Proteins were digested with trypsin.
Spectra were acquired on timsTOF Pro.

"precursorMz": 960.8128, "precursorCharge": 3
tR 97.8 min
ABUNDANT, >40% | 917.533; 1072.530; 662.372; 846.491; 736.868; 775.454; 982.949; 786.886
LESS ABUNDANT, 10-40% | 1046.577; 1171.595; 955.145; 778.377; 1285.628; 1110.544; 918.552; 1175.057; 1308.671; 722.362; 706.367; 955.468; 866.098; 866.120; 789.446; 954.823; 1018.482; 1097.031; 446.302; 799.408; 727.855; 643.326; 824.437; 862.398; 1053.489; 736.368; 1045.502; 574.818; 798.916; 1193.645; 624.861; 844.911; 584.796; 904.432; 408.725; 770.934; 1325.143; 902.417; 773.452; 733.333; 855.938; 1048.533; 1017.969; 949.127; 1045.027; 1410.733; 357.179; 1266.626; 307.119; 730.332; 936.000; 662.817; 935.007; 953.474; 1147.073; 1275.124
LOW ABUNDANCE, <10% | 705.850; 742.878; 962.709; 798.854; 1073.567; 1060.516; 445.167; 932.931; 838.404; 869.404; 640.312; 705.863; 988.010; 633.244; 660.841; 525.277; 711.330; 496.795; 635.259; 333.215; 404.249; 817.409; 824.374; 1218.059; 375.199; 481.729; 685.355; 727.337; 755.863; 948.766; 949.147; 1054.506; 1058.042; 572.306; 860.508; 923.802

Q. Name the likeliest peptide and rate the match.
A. KTLDTNNDGLVNWTDFEAAIESIVSK (99%)

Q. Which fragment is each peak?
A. {"y3": 333.215, "y4": 446.302, "y6": 662.372, "y7": 775.454, "y8": 846.491, "y9": 917.533, "y10": 1046.577, "y11": 1193.645, "y12": 1308.671, "b8": 902.417, "b10": 1072.530, "b11": 1171.595, "b12": 1285.628, "b12^2+": 643.326, "b13^2+": 736.368, "b14^2+": 786.886, "b18^2+": 1017.969, "b19^2+": 1053.489, "b22^2+": 1218.059, "b10-H2O": 1054.506, "b13-NH3^2+": 727.855, "b14-NH3^2+": 778.377, "prec-H2O^3+": 954.823, "prec-NH3^3+": 955.145, "int DTNN": 445.167}

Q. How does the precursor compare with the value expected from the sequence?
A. The calculated m/z is 960.8136, so the error is -0.8 ppm.

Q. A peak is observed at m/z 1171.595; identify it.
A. The signal at m/z 1171.595 corresponds to b11, namely the first 11 residues (KTLDTNNDGLV), charge 1+.

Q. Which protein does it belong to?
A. EF-hand domain-containing protein (EDS130_LOCUS7096, A0A814GRF2, Adineta ricciae), residues 20 to 45; number of other genes with the same peptide: 4.